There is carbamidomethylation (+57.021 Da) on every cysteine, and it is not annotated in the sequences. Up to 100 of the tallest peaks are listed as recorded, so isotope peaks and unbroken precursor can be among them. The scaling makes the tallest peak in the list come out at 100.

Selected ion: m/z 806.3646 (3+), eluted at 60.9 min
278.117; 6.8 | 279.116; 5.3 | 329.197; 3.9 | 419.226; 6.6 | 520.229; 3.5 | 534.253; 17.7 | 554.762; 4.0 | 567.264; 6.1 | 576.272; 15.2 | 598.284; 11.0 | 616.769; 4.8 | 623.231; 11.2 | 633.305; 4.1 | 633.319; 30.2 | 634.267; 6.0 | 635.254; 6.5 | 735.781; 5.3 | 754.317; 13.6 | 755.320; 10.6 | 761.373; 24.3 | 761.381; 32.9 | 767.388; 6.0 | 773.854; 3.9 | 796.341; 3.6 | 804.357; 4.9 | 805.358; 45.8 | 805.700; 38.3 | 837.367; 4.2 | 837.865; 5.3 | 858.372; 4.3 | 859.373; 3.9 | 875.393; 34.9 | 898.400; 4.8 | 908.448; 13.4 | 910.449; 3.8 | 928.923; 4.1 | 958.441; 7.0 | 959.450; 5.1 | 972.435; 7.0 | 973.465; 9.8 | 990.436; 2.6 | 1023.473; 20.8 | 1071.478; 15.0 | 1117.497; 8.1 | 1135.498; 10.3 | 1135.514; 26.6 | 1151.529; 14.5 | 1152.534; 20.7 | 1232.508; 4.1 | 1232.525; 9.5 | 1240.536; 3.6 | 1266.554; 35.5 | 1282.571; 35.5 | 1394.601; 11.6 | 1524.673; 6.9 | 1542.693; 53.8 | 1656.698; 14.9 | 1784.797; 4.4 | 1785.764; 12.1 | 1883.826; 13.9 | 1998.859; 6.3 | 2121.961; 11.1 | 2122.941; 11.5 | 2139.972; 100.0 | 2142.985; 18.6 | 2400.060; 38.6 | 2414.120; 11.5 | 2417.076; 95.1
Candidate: YNPDKDAAPYMQDFQVDTNGK
Assignment confidence: secure, 99%
Mods: none; Precursor error: +3.2 ppm; Share of listed intensity explained: 63%; Bonds covered: 12 of 20; Neutral mass: 2416.072 Da
Assigned peaks:
419.226: y(4)
534.253: y(5)
633.319: y(6)
761.381: y(7)
908.448: y(8)
1023.473: y(9)
1151.529: y(10)
576.272: y(10) 2+
1282.571: y(11)
1542.693: y(13)
2139.972: y(19)
278.117: b(2)
804.357: b(7)
875.393: b(8)
972.435: b(9)
1135.498: b(10)
1266.554: b(11)
1394.601: b(12)
1656.698: b(14)
1784.797: b(15)
1883.826: b(16)
1998.859: b(17)
567.264: y(10)-H2O 2+
1524.673: y(13)-H2O
2121.961: y(19)-H2O
858.372: b(8)-NH3
1117.497: b(10)-H2O
2417.076: parent
598.284: PDKDAA internal
635.254: PYMQD internal
859.373: b(8)-NH3 13C
1152.534: y(10) 13C

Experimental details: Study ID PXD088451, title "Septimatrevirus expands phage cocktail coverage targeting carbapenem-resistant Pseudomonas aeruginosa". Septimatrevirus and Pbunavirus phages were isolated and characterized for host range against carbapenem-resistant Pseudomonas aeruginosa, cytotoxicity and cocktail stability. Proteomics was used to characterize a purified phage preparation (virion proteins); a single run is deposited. Digestion: trypsin. Mass spectrometer used: timsTOF HT.